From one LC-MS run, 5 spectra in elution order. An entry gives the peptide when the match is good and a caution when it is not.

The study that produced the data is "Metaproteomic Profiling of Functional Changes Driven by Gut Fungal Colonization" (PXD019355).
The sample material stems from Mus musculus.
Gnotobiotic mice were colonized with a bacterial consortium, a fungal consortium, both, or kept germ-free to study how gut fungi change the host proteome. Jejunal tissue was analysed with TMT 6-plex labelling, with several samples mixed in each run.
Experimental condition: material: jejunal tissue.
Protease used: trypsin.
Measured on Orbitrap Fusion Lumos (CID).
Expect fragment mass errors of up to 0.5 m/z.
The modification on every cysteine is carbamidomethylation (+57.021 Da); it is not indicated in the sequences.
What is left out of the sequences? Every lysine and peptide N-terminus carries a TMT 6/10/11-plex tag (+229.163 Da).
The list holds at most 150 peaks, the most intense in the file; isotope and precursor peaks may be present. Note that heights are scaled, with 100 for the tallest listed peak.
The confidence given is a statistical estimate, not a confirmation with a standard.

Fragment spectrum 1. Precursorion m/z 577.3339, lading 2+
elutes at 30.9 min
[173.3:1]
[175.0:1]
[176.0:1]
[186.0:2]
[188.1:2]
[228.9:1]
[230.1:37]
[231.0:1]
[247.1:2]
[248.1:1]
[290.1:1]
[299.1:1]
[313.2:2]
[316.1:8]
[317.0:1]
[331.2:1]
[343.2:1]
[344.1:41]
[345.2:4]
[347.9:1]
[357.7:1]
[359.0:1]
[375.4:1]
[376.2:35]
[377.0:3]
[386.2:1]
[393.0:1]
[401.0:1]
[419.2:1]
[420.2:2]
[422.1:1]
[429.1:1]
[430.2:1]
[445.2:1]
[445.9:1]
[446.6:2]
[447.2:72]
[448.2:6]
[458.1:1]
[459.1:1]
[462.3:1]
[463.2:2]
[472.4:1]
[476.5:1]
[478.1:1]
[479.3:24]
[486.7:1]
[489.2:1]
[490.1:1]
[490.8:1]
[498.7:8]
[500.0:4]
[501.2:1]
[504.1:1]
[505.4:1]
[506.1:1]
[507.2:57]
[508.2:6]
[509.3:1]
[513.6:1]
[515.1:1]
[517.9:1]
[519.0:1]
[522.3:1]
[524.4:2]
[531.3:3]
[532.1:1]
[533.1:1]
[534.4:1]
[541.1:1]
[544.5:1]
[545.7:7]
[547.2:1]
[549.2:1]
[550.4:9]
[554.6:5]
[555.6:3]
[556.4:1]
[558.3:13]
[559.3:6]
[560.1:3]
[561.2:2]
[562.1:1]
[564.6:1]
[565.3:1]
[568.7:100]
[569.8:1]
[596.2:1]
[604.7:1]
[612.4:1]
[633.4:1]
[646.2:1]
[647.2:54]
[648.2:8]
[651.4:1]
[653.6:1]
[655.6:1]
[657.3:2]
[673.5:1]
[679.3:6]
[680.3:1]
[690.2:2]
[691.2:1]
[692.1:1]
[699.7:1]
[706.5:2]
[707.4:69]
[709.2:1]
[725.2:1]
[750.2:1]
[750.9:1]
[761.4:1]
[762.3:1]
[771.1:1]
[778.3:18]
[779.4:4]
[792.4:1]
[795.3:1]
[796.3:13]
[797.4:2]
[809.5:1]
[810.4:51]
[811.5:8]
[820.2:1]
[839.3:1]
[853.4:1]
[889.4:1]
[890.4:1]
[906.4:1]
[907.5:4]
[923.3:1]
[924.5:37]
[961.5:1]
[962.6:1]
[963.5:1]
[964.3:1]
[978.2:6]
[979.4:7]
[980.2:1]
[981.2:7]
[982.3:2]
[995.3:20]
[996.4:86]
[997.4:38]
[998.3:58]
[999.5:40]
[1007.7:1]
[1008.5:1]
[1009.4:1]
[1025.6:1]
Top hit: unassigned

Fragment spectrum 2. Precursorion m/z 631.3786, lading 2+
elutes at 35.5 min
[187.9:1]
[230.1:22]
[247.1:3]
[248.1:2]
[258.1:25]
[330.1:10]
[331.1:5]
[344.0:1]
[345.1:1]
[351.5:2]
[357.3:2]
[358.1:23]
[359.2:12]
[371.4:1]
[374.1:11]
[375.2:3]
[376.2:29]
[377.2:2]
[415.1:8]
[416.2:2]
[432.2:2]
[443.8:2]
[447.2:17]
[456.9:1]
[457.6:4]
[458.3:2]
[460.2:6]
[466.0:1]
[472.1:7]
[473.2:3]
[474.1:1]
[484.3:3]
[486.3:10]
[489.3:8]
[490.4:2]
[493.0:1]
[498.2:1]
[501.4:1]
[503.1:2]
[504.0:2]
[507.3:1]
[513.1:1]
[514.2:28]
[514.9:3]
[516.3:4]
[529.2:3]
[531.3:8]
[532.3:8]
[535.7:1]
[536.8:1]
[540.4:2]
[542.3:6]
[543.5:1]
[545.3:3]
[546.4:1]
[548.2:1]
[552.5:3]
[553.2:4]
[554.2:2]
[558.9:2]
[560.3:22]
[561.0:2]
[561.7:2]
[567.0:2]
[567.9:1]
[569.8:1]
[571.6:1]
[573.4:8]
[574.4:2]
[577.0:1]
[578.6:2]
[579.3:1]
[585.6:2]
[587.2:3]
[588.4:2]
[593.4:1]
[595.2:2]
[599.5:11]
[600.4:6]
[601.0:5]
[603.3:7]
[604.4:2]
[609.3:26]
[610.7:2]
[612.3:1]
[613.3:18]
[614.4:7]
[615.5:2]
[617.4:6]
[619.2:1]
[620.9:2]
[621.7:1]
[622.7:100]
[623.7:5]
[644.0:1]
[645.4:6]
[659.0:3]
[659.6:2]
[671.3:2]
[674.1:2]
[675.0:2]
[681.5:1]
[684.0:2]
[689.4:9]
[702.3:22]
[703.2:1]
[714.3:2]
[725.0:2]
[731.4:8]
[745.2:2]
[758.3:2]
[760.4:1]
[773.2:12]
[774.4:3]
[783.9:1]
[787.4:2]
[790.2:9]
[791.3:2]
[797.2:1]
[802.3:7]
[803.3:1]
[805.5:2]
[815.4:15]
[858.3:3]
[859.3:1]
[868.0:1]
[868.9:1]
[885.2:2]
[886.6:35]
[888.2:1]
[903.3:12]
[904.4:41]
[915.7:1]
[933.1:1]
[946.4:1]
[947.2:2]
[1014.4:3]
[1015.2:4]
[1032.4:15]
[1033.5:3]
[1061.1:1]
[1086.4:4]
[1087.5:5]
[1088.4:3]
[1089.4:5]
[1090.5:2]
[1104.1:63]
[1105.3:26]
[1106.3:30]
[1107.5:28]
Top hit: QNTELAK
Estimated confidence: 80%
Labelled peaks: 330.1 a1; 358.1 b1; 376.2 y1; 377.2 y1+i; 447.2 y2; 472.1 b2; 542.3 y3-H2O; 545.3 a3; 560.3 y3; 573.4 b3; 574.4 b3+i; 622.7 parent-H2O^2; 671.3 y4-H2O; 689.4 y4; 702.3 b4; 703.2 b4+i; 815.4 b5; 886.6 b6; 904.4 y6

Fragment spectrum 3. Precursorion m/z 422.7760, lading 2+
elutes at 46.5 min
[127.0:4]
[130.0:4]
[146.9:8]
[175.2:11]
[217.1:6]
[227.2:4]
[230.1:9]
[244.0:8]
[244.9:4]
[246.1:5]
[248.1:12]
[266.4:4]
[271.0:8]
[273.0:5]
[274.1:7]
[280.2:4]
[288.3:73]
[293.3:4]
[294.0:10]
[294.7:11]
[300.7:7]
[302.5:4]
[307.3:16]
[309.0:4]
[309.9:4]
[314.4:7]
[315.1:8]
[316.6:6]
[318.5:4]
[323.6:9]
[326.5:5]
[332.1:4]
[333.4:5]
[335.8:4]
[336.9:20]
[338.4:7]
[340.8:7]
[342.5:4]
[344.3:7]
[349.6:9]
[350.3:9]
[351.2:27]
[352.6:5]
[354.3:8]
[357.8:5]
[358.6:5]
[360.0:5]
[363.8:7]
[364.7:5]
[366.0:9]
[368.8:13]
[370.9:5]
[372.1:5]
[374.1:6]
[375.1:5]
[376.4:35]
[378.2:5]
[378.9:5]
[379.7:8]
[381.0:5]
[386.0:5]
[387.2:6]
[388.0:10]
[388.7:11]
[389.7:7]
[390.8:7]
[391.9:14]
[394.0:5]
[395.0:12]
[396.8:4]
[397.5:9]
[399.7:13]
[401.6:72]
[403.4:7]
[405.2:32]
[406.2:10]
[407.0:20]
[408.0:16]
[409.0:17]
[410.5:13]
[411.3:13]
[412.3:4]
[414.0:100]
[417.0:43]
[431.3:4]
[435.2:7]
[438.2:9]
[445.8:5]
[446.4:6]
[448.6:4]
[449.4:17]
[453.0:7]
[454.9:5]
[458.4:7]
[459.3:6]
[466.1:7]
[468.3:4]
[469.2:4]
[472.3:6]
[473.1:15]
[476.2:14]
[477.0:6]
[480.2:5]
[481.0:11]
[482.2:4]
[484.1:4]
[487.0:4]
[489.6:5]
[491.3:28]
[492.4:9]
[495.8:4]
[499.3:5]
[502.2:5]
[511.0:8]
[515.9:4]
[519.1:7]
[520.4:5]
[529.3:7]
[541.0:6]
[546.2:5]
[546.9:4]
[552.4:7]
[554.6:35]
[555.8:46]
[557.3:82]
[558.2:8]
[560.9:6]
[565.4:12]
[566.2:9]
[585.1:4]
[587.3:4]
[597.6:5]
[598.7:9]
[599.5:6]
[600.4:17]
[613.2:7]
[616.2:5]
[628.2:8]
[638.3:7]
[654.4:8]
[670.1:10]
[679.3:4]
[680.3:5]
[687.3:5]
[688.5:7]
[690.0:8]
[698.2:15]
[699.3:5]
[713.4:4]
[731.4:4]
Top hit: no peptide assigned

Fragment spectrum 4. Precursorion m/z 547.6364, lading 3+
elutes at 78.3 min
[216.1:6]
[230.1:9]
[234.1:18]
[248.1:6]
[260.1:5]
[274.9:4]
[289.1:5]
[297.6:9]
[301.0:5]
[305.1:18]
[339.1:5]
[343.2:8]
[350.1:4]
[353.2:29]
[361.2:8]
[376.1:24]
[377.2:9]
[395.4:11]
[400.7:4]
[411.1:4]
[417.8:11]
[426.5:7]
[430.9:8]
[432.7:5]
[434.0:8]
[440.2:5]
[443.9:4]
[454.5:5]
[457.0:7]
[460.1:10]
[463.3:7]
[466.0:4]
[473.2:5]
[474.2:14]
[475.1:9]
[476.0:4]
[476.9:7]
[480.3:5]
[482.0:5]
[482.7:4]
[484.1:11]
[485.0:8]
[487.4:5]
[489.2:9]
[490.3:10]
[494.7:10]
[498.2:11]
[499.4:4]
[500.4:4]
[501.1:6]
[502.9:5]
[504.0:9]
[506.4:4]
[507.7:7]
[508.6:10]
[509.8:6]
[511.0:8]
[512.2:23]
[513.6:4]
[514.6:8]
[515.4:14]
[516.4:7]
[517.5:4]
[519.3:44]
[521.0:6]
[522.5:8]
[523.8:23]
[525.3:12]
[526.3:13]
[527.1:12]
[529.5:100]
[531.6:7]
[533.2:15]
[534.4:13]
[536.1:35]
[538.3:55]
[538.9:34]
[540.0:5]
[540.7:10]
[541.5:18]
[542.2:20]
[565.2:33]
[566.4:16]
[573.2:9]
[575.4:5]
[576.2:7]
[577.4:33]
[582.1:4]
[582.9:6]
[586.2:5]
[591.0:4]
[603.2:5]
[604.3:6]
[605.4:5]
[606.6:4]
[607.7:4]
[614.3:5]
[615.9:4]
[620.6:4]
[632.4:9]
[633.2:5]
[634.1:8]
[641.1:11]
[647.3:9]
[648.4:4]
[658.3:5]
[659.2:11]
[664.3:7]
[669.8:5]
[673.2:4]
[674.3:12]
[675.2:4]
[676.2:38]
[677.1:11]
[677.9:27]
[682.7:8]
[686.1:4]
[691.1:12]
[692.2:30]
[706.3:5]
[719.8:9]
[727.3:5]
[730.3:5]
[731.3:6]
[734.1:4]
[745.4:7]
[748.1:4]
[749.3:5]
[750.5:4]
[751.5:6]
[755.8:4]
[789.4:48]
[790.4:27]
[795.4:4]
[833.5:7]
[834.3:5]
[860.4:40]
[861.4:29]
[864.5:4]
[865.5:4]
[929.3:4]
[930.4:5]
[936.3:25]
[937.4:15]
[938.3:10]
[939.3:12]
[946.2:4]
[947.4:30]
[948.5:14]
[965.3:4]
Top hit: LPHQFDTLVGER
Estimated confidence: 75%
Labelled peaks: 353.2 b4^2; 361.2 y3; 395.4 y7^2; 440.2 b2; 460.1 y4; 573.2 y5; 577.4 b3; 674.3 y6; 675.2 y6+i; 789.4 y7; 790.4 y7+i; 936.3 y8; 937.4 y8+i

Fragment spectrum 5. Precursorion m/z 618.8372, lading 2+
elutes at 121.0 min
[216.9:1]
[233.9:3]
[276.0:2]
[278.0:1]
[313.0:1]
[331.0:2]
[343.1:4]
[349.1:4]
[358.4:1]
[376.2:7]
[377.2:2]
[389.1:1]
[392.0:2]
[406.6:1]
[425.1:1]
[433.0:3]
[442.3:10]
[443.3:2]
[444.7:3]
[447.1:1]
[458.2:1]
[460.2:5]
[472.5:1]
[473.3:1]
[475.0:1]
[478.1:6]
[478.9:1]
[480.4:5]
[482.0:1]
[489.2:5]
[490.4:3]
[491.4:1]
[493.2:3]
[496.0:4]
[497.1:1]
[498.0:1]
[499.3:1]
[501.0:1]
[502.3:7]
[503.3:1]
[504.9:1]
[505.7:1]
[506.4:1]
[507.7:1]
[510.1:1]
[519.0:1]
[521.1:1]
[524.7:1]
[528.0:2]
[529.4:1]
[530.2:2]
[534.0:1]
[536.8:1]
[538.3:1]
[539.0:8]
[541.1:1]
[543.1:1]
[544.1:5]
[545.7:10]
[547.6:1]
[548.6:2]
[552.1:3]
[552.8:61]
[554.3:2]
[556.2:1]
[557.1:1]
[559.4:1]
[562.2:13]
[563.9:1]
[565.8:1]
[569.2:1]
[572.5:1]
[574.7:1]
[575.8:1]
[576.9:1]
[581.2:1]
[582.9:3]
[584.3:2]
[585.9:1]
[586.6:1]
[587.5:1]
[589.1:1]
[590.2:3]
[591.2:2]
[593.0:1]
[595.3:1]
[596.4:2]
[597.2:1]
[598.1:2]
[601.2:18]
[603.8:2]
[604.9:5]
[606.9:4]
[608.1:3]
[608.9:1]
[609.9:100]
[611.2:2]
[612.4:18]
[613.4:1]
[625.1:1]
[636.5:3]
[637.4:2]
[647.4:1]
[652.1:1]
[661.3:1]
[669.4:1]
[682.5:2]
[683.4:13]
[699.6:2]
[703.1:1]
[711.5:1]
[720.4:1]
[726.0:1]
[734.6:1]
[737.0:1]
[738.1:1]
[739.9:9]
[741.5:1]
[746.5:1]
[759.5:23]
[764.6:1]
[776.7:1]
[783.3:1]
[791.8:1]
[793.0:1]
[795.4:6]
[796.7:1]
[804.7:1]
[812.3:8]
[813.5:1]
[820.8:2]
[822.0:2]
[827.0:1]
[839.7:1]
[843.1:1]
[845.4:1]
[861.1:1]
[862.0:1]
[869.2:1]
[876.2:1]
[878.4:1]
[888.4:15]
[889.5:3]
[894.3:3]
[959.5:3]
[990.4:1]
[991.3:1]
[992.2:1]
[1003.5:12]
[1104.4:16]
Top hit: none found